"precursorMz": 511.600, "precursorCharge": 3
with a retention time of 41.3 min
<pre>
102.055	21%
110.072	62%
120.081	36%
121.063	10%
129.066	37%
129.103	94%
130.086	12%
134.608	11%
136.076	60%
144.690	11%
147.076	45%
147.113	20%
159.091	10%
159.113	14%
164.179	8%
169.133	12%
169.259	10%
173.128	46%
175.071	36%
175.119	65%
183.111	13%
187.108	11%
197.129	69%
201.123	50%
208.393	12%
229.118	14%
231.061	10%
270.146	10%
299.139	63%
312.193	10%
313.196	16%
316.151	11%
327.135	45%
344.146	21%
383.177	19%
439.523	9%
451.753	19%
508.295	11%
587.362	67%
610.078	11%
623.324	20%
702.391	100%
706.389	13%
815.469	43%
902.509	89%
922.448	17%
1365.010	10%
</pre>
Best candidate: SSLDDLSIDGQVKR
How sure: secure
Modified residues: none; Elemental formula: C63H109N19O25; Calculated mass: 1531.7842 Da; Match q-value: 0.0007; Source protein: Monoacylglycerol lipase ABHD6 (ABHD6, Q9BV23); Location: 114-127; Taxon: Homo sapiens; Residues whose order the peaks leave open: G10-K13
Explained peaks:
- y1, 175.12
- y5, 587.36
- y6, 702.39
- y7, 815.47
- y8, 902.51
- y8^2+, 451.75
- y9^2+, 508.30
- y11^2+, 623.32
- b2, 175.07
- b3-H2O, 270.15
- a2, 147.08
- internal SLD, 316.15
- internal LDD, 344.15

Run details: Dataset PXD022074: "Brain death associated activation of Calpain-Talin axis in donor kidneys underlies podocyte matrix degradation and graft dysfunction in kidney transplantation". Organism: Homo sapiens. Conditions of this sample: run type: fraction series; material: kidney cortex biopsy, pooled; fraction: gel slice 16. Proteins were proteolysed with trypsin. What were the spectra measured on? Q Exactive HF.